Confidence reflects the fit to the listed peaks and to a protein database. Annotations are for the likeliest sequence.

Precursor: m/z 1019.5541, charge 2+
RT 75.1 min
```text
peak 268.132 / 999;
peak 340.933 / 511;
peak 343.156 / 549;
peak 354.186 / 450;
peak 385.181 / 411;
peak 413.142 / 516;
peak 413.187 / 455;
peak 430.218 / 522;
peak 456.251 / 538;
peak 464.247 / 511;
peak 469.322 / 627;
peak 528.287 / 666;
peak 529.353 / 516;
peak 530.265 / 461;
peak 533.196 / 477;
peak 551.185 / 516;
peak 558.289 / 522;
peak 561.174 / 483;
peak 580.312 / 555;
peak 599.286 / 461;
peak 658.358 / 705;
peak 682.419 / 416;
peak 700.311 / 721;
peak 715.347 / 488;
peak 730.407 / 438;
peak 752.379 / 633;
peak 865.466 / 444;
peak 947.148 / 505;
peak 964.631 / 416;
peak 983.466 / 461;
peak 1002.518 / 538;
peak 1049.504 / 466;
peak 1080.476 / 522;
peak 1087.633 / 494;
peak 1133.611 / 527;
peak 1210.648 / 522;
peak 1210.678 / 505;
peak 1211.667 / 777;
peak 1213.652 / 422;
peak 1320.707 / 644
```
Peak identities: 752.38 -> y6; 865.47 -> y7; 1210.68 -> y10; 430.22 -> b3; 715.35 -> b6
Likeliest peptide: [+57.0215]-VC[+57.0215]LDVAIVFVIYDEVVK
Confidence in the match: 40%
Observed mass: 2037.094 Da

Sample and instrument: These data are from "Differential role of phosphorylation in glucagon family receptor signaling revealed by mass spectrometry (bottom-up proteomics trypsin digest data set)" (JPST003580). The analysed material came from Homo sapiens. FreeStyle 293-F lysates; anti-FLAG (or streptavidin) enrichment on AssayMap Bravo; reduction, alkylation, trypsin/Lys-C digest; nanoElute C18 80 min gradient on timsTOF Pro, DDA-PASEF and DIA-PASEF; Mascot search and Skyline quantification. Experimental condition: strain: FreeStyle 293-F; material: cells; treatment: vehicle (DMSO); time: 10 min. The proteins had been digested by trypsin.